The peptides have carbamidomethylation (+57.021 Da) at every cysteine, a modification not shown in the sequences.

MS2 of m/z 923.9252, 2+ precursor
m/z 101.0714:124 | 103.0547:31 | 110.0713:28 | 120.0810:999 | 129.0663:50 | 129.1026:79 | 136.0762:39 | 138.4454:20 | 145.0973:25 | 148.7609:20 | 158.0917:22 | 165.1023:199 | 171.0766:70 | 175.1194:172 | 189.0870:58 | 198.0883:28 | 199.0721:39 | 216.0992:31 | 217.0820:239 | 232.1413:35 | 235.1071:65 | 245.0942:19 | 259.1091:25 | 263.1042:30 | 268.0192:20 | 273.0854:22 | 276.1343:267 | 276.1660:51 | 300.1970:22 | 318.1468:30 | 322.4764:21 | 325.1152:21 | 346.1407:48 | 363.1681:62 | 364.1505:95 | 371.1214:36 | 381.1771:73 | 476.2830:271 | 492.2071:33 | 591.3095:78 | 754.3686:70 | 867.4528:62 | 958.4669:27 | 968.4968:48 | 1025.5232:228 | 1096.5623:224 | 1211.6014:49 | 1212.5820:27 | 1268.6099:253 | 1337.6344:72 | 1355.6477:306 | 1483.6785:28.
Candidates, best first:
1. TDFQSGDAGTLYDSLTR: very strong, 99%
Formula: C78H119N21O31; Monoisotopic mass: 1845.8381 Da; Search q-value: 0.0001; From protein: MBL fold metallo-hydrolase (H16_A3623, Q0K5P1); Organism: Cupriavidus necator; Residues the ladder does not order: T1-D2, S14-L15
Assignments:
m/z 101.0714:124 <imm Q> | 103.0547:31 <n/a> | 110.0713:28 <n/a> | 120.0810:999 <imm F> | 129.0663:50 <int AG> | 129.1026:79 <n/a> | 136.0762:39 <imm Y> | 138.4454:20 <n/a> | 145.0973:25 <n/a> | 148.7609:20 <n/a> | 158.0917:22 <y1-NH3> | 165.1023:199 <n/a> | 171.0766:70 <n/a> | 175.1194:172 <y1> | 189.0870:58 <a2> | 198.0883:28 <int QS-H2O> | 199.0721:39 <b2-H2O> | 216.0992:31 <int QS> | 217.0820:239 <b2> | 232.1413:35 <n/a> | 235.1071:65 <int DF-CO> | 245.0942:19 <n/a> | 259.1091:25 <n/a> | 263.1042:30 <int DF> | 268.0192:20 <n/a> | 273.0854:22 <n/a> | 276.1343:267 <int FQ> | 276.1660:51 <y2> | 300.1970:22 <n/a> | 318.1468:30 <n/a> | 322.4764:21 <n/a> | 325.1152:21 <n/a> | 346.1407:48 <b3-H2O> | 363.1681:62 <int FQS> | 364.1505:95 <b3> | 371.1214:36 <n/a> | 381.1771:73 <n/a> | 476.2830:271 <y4> | 492.2071:33 <b4> | 591.3095:78 <y5> | 754.3686:70 <y6> | 867.4528:62 <y7> | 958.4669:27 <n/a> | 968.4968:48 <y8> | 1025.5232:228 <y9> | 1096.5623:224 <y10> | 1211.6014:49 <y11> | 1212.5820:27 <n/a> | 1268.6099:253 <y12> | 1337.6344:72 <y13-H2O> | 1355.6477:306 <y13> | 1483.6785:28 <n/a>.

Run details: Organism(s): Cupriavidus necator H16. Promoter pull-down assays with crude protein extracts of a Ralstonia eutropha (Cupriavidus necator) H16-derived PHA copolymer-producing strain were used to find putative transcriptional regulators of the phasin gene phaP1 and the depolymerase genes phaZ3 and phaZ5. Extracts came from the growth phase (24 h, basal PHA) and the PHA-accumulation phase (72 h) on canola oil. Sample details: strain: Re2058/pCB113 (derived from H16); material: promoter pull-down eluate from crude protein extract; medium: mineral salts medium with canola oil and urea; treatment: promoter DNA pull-down. enzyme=trypsin. The instrument was Q Exactive HF. These are deconvoluted peaks, so an ion of higher charge, the precursor included, can appear at its 1+ m/z.